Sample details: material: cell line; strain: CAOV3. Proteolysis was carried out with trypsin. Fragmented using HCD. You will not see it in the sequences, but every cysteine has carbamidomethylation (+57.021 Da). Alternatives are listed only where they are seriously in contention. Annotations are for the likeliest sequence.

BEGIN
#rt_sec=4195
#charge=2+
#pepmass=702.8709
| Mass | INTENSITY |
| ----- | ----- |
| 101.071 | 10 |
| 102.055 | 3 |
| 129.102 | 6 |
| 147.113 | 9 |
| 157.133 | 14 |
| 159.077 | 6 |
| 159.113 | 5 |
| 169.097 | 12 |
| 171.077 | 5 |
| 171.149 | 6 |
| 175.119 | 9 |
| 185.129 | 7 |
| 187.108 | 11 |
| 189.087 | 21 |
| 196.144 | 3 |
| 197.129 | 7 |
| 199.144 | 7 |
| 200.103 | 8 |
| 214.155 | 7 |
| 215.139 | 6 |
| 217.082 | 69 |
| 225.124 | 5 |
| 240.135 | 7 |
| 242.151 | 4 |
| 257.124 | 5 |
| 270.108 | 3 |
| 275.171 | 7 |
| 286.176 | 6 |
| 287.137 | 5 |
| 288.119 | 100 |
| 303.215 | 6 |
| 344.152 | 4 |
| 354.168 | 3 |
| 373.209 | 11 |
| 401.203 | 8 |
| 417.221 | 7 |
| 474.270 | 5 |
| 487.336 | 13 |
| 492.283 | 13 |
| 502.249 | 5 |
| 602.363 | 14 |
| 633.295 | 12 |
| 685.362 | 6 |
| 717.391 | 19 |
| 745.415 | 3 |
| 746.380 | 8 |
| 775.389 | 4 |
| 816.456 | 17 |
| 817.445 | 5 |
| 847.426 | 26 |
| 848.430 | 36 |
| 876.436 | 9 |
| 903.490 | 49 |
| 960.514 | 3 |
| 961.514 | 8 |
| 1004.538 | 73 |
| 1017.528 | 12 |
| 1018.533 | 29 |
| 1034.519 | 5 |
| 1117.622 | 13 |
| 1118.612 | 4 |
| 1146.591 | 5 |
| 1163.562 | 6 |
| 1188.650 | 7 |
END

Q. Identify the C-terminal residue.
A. Lysine (K).

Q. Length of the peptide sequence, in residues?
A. 13 residues in total.

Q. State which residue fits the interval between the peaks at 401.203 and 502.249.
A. The separation is 101.046, consistent with threonine (T) at residue mass 101.048.

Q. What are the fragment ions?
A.
y1 +K	147.113
y2 +R	303.215
y4 +AI	487.336
y5 +D	602.363
y6 +D	717.391
y7 +V	816.456
y8 +S	903.490
y9 +T	1004.538
y10 +I	1117.622
y11 +A	1188.650
b2 +SE	217.082
b3 +A	288.119
b4 +I	401.203
b5 +T	502.249
y1-H2O	129.102
b3-H2O	270.108
a2	189.087
a4	373.209
int. AI-CO	157.133
int. SV-CO	159.113
int. SV-H2O	169.097
int. AI	185.129
int. SV	187.108
int. IT-H2O	197.129
int. IT	215.139
int. AIT	286.176
E immonium	102.055

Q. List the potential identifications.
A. SEAITSVDDAIRK
Certainty: 99%

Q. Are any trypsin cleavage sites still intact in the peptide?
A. 1: after R12.